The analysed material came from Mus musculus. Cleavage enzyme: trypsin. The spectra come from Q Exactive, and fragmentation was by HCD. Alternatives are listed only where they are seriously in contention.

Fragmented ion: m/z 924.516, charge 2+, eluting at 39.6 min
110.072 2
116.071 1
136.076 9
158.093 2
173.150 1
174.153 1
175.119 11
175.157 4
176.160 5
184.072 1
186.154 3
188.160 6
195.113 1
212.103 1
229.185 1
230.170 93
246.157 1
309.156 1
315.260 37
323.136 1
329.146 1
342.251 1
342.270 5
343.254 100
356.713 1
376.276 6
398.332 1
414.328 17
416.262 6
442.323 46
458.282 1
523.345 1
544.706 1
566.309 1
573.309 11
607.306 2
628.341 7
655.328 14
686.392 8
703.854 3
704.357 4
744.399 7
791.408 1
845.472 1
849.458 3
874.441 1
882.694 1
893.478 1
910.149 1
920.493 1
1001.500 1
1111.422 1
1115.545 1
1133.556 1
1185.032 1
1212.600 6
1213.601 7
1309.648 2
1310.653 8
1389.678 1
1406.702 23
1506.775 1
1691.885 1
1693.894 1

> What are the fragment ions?
y1 +R (175.12) | y2 +A (246.16) | y4 +AV (416.26) | y7 +AQE (744.40) | y9 +QE (1001.50) | y10 +N (1115.55) | y11 +P (1212.60) | y12 +P (1309.65) | y12++ (655.33) | y13 +P (1406.70) | y13++ (703.85) | b1 +(+229.16)-L (343.25) | b2 +V (442.32) | y1-NH3 (158.09) | y13-NH3 (1389.68) | a1 (315.26) | a2 (414.33) | int PP (195.11) | int PN (212.10) | int PPN (309.16) | int QEA (329.15) | tag ion (230.17) | y13++ iso1 (704.36) | y11 iso1 (1213.60)

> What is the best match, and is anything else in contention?
  (+229.16)-LVPPPNQEAQEAVAR (0.99)

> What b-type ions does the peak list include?
b1 and b2.

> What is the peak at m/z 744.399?
The peak at m/z 744.399 is assigned to y7, which represents the last 7 residues (AQEAVAR), charge 1+.

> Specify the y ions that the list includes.
y1, y2, y4, y7, y9, y10, y11, y12 and y13.